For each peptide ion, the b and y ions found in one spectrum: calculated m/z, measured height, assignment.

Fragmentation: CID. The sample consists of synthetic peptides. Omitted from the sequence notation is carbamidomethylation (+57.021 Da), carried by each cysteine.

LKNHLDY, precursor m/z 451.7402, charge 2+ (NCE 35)
182.081 0.18 <y1>
242.186 0.05 <b2>
297.108 0.21 <y2>
303.690 0.04 <b5++>
356.229 0.02 <b3>
361.203 1.00 <b6++>
395.198 0.12 <y6++>
410.192 0.04 <y3>
493.288 0.15 <b4>
547.251 0.03 <y4>
606.372 0.25 <b5>
661.294 0.24 <y5>
721.399 0.25 <b6>
789.389 0.08 <y6>

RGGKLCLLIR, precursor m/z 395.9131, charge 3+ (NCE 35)
136.079 0.04 <b3++>
175.119 0.29 <y1>
200.127 0.02 <b4++>
201.147 0.03 <y3++>
214.130 0.02 <b2>
256.669 0.32 <b5++>
257.689 0.08 <y4++>
271.151 0.18 <b3>
288.203 0.43 <y2>
336.684 0.18 <b6++>
337.705 0.19 <y5++>
399.246 0.13 <b4>
401.287 0.59 <y3>
449.768 0.23 <b8++>
458.294 0.02 <y7++>
486.805 0.05 <y8++>
506.310 0.08 <b9++>
512.330 0.53 <b5>
514.371 1.00 <y4>
515.315 0.49 <y9++>
672.361 0.02 <b6>
674.402 0.49 <y5>
785.445 0.01 <b7>
787.486 0.07 <y6>
898.529 0.01 <b8>

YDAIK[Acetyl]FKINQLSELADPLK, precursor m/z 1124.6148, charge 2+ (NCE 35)
350.135 0.03 <b3>
357.250 0.27 <y3>
463.219 0.02 <b4>
472.277 0.07 <y4>
543.314 0.04 <y5>
557.311 0.01 <y10++>
633.324 0.06 <b5>
656.398 0.11 <y6>
670.875 0.01 <y12++>
688.882 0.02 <b11++>
732.398 0.01 <b12++>
734.922 0.03 <y13++>
780.393 0.08 <b6>
785.440 0.06 <y7>
796.920 0.01 <b13++>
808.456 0.02 <y14++>
853.462 0.01 <b14++>
872.472 0.21 <y8>
888.980 0.02 <b15++>
893.509 0.27 <y15++>
908.488 0.06 <b7>
946.494 0.03 <b16++>
950.051 0.14 <y16++>
985.556 1.00 <y9>
1021.572 0.30 <b8>
1043.083 0.03 <y18++>
1051.562 0.05 <b18++>
1113.615 0.11 <y10>
1135.615 0.04 <b9>
1227.658 0.56 <y11>
1263.673 0.07 <b10>
1340.742 0.55 <y12>
1376.757 0.11 <b11>
1463.789 0.04 <b12>
1468.837 0.48 <y13>
1592.832 0.07 <b13>
1615.905 0.43 <y14>
1705.916 0.06 <b14>
1776.953 0.11 <b15>
1786.011 0.09 <y15>
1891.980 0.62 <b16>

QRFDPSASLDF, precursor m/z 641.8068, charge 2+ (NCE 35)
281.113 0.16 <y2>
285.167 0.01 <b2>
394.197 0.03 <y3>
401.696 0.01 <b7++>
432.235 0.02 <b3>
445.212 0.09 <b8++>
481.229 0.08 <y4>
501.754 0.07 <b9++>
547.262 0.24 <b4>
552.266 0.03 <y5>
559.267 1.00 <b10++>
731.347 0.05 <b6>
736.351 0.18 <y7>
802.384 0.22 <b7>
851.378 0.01 <y8>
889.416 0.11 <b8>
998.447 0.01 <y9>
1002.500 0.24 <b9>
1117.527 0.06 <b10>

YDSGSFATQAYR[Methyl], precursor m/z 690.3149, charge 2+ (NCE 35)
279.098 0.12 <b2>
352.198 0.23 <y2>
362.193 0.01 <y6++>
366.130 0.08 <b3>
423.151 0.35 <b4>
435.727 0.02 <y7++>
507.754 0.01 <y9++>
510.183 0.11 <b5>
551.294 0.71 <y4>
608.783 0.06 <y11++>
652.341 1.00 <y5>
657.251 0.40 <b6>
723.378 0.87 <y6>
728.289 0.23 <b7>
829.336 0.10 <b8>
870.447 0.60 <y7>
957.479 0.29 <y8>
1014.500 0.20 <y9>
1028.432 0.11 <b10>
1101.532 0.30 <y10>
1191.495 0.13 <b11>
1216.559 0.02 <y11>

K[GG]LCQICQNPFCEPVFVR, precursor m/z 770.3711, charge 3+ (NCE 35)
260.666 0.02 <y4++>
274.187 0.04 <y2>
309.192 0.03 <y5++>
356.229 0.07 <b2>
373.713 0.02 <y6++>
379.205 0.01 <b5++>
421.256 0.11 <y3>
453.729 0.05 <y7++>
459.220 0.03 <b6++>
516.260 0.11 <b3>
520.324 0.04 <y4>
523.250 0.05 <b7++>
527.263 0.05 <y8++>
575.789 1.00 <y9++>
580.271 0.16 <b8++>
617.377 0.53 <y5>
628.797 0.06 <b9++>
632.811 0.14 <y10++>
644.318 0.08 <b4>
696.840 0.13 <y11++>
702.332 0.19 <b10++>
746.420 0.28 <y6>
757.403 0.29 <b5>
776.855 0.02 <y12++>
782.347 0.11 <b11++>
833.397 0.13 <y13++>
846.868 0.19 <b12++>
895.395 0.04 <b13++>
897.427 0.10 <y14++>
906.450 0.51 <y7>
917.433 0.11 <b6>
944.929 0.07 <b14++>
977.442 0.18 <y15++>
1018.463 0.09 <b15++>
1033.984 0.04 <y16++>
1045.492 0.09 <b7>
1053.519 0.12 <y8>
1067.997 0.09 <b16++>
1150.571 0.42 <y9>
1159.535 0.29 <b8>
1264.614 0.06 <y10>
1392.673 0.04 <y11>

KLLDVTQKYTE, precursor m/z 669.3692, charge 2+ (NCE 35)
242.186 0.08 <b2>
249.108 0.25 <y2>
355.270 0.17 <b3>
385.190 0.02 <y6++>
399.740 0.02 <b7++>
412.171 0.12 <y3>
434.724 0.02 <y7++>
463.787 0.02 <b8++>
470.297 0.43 <b4>
492.238 0.01 <y8++>
540.266 0.29 <y4>
545.319 0.41 <b9++>
548.780 0.03 <y9++>
569.366 0.61 <b5>
595.843 1.00 <b10++>
605.322 0.14 <y10++>
670.413 0.01 <b6>
769.373 0.54 <y6>
798.472 0.33 <b7>
868.441 0.41 <y7>
926.567 0.60 <b8>
983.468 0.32 <y8>
1089.630 0.37 <b9>
1096.552 0.42 <y9>
1190.678 0.05 <b10>
1209.636 0.25 <y10>